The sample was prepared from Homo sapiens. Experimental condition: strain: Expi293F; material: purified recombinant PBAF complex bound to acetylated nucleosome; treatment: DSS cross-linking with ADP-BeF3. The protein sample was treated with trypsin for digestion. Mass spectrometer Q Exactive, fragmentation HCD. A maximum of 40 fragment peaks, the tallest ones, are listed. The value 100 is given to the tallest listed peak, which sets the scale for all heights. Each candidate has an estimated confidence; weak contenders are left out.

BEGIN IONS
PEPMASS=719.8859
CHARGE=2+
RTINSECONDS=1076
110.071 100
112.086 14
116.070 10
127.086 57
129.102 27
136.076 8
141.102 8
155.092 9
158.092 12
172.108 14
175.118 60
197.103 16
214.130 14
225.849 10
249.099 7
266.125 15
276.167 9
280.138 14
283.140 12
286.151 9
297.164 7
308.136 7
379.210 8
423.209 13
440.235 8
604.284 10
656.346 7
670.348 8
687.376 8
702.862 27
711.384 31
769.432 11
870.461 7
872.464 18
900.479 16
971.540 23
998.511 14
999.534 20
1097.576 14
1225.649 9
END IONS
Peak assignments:
  175.118 y1 +R
  440.235 y3 +HQ
  670.348 y5 +MV
  870.461 y7 +SL
  998.511 y8 +Q
  1097.576 y9 +V
  1225.649 y10 +Q
  214.130 b1 +(cam)-R
  656.346 b5
  769.432 b6 +L
  900.479 b7 +M
  999.534 b8 +V
  158.092 y1-NH3
  286.151 y2-NH3
  423.209 y3-NH3
  971.540 a8
  711.384 p-NH3²⁺
  266.125 int(HQ)
  110.071 immonium H
  112.086 immonium R-NH3
Putative IDs: {"(cam)-RQVQSLMVHQR": 0.90}
Mods: carbamidomethylation on the N-terminus; Calculated monoisotopic mass: 1437.7623 Da; Precursor mass error: -3.5 ppm; Explained intensity: 59%; From protein: SWI/SNF-related matrix-associated actin-dependent regulator of chromatin subfamily E member 1 (SMARCE1, Q969G3); Position in protein: 229-239; Organism: Homo sapiens; Residues whose order the peaks leave open: H9-Q10